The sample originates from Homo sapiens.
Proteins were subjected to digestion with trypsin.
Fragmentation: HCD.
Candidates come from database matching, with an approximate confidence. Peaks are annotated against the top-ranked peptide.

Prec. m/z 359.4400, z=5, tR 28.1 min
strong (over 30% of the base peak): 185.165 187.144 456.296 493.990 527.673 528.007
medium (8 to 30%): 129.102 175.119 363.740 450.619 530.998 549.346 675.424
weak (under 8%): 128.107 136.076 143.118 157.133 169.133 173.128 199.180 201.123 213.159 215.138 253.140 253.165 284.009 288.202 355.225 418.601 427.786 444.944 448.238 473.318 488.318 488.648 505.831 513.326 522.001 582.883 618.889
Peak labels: 175.119 is y1 +R, 473.318 is y4 +KAV, 363.740 is y6^2 +PR, 427.786 is y7^2 +K, 505.831 is y9^2 +GV, 549.346 is y10^2 +S, 418.601 is y11^3 +R, 456.296 is y12^3 +I, 493.990 is y13^3 +I, 527.673 is y14^3 +T, 213.159 is b2 +LV, 355.225 is y6-17^2, 618.889 is y11-17^2, 675.424 is y12-17^2, 185.165 is a2, 173.128 is int. VT-28, 187.144 is int. TI-28, 201.123 is int. VT, 215.138 is int. TI, 528.007 is y14^3 M+1
Candidates, best first:
1. LVTIIRSGVKPRKAVR [90%]
PTMs: none | Elemental formula: C80H149N27O19 | Calculated mass: 1792.1523 Da | Error: +6.3 ppm | Share of listed intensity explained: 80% | Measured neutral mass: 1792.164 Da | Stretches of unproven order: L1-V2, G8-V9, P11-R12, K13-V15